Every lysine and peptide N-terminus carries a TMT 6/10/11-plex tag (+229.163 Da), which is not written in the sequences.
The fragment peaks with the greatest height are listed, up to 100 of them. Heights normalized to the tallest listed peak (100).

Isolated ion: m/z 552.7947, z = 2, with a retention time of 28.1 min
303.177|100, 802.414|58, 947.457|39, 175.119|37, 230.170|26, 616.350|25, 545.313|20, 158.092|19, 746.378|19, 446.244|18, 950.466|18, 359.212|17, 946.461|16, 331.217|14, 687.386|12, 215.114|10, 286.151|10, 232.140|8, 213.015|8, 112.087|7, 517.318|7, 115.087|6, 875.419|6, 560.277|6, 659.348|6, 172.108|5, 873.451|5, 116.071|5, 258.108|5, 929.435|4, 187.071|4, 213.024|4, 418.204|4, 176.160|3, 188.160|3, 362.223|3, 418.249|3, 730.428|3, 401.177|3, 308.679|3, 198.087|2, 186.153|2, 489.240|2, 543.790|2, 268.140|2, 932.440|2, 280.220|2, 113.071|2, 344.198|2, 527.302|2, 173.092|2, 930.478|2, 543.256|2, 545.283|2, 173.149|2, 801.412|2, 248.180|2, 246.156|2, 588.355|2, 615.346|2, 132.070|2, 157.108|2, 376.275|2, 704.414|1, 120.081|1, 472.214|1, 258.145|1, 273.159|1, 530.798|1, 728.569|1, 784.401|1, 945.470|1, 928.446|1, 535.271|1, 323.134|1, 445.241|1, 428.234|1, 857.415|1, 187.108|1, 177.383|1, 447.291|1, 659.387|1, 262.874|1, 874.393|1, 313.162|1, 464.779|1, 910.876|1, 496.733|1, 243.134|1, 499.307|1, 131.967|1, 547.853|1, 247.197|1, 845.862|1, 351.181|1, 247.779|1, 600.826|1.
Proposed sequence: ESVAADAGR [firm]
Elemental formula: C42[13C]4H78N13[15N]O17; Calculated mass: 1103.5774 Da; Bond coverage: 8 of 8
Assigned peaks:
mz,ion
175.119,y1 +R
232.140,y2 +G
303.177,y3 +A
418.204,y4 +D
489.240,y5 +A
560.277,y6 +A
659.348,y7 +V
746.378,y8 +S
359.212,b1 +E
446.244,b2 +S
545.313,b3 +V
616.350,b4 +A
687.386,b5 +A
802.414,b6 +D
873.451,b7 +A
930.478,b8 +G
157.108,y1-H2O
158.092,y1-NH3
215.114,y2-NH3
286.151,y3-NH3
401.177,y4-NH3
472.214,y5-NH3
543.256,y6-NH3
428.234,b2-H2O
527.302,b3-H2O
784.401,b6-H2O
331.217,a1
418.249,a2
517.318,a3
588.355,a4
659.387,a5
543.790,parent-H2O++
187.071,int AD
187.108,int SV
258.108,int AAD
258.145,int SVA
112.087,R-NH3 immonium
230.170,whole tag

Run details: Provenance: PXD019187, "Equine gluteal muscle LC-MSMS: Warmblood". Material from Equus caballus was analysed. For digestion, trypsin was used. Analysis was carried out on Q Exactive HF.